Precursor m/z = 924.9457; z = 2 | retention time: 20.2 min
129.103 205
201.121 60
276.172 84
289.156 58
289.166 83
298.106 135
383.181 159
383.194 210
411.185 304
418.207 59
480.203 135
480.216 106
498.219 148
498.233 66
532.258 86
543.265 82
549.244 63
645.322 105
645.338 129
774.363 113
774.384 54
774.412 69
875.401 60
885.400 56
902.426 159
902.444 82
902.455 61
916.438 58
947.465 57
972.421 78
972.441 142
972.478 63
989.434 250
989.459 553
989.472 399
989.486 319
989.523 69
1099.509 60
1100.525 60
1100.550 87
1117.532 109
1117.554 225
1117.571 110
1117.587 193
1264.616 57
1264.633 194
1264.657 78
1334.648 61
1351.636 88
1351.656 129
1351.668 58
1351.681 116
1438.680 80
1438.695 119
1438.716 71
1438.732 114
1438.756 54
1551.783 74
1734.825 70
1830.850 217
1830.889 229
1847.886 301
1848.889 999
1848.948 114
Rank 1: [Gln->pyro-Glu]-QADLSSFKSQELNERN - 99%
PTMs: cyclisation to pyroglutamate on the N-terminus
Theoretical neutral mass: 1847.8650 Da
Matched intensity: 48%
Cleavages seen: 12 of 15
Protein: Low affinity immunoglobulin epsilon Fc receptor (FCER2, P06734)
Order not fixed by the main ion series: Q1-D3, R15-N16
Peak labels: 289.166 = y2 +RN; 418.207 = y3 +E; 532.258 = y4 +N; 645.338 = y5 +L; 774.384 = y6 +E; 902.426 = y7 +Q; 989.459 = y8 +S; 1117.554 = y9 +K; 1264.633 = y10 +F; 1351.656 = y11 +S; 1438.695 = y12 +S; 1551.783 = y13 +L; 298.106 = b3 +[Gln->pyro-Glu]-QAD; 411.185 = b4 +L; 498.219 = b5 +S; 947.465 = b9; 885.400 = y7-NH3; 972.441 = y8-NH3; 1099.509 = y9-H2O; 1100.525 = y9-NH3; 1334.648 = y11-NH3; 480.203 = b5-H2O; 383.194 = a4; 916.438 = parent-NH3^2; 1848.889 = parent

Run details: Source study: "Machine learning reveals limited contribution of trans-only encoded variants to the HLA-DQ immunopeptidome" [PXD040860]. Derived from Homo sapiens. The sample: run type: fraction series; strain: IHW09100; material: HLA-homozygous B lymphoblastoid cells; medium: RPMI with 15% fetal bovine serum and sodium pyruvate; extract: HLA-DQ-bound peptides (SPVL3 antibody affinity eluate); fraction: RP-HPLC fraction 21. No digest: the peptides were measured without adding a protease. Tandem mass spectra were obtained on TripleTOF 5600.